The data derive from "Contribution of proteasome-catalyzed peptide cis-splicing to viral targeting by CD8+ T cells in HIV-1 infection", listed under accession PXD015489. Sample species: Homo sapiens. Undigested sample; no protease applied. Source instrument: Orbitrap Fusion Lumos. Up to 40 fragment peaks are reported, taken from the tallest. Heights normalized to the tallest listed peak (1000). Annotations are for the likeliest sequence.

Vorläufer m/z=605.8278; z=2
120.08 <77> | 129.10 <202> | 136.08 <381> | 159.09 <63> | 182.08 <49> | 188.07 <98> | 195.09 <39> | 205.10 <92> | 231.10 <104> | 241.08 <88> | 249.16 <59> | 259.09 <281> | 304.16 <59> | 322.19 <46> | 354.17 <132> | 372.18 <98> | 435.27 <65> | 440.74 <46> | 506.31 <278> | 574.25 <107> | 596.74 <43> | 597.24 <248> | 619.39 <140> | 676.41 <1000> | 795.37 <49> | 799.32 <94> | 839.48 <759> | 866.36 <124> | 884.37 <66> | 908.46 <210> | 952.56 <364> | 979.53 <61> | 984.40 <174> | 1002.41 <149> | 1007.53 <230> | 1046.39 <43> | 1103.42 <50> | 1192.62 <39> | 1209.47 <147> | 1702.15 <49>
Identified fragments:
322.19	y2 +RF
435.27	y3 +L
506.31	y4 +A
619.39	y5 +L
676.41	y6 +G
839.48	y7 +Y
952.56	y8 +L
259.09	b2 +EE
372.18	b3 +L
241.08	b2-H2O
354.17	b3-H2O
574.25	b5-H2O
231.10	a2
120.08	immonium F
136.08	immonium Y
Proposed peptide: EELYGLALRF (prob. 0.99)
PTMs: none; Error: +1.4 ppm; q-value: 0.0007; Protein: Golgi resident protein GCP60 (ACBD3, Q9H3P7); Residues: 84-93; Observed mass: 1209.641 Da; Stretches of unproven order: R9-F10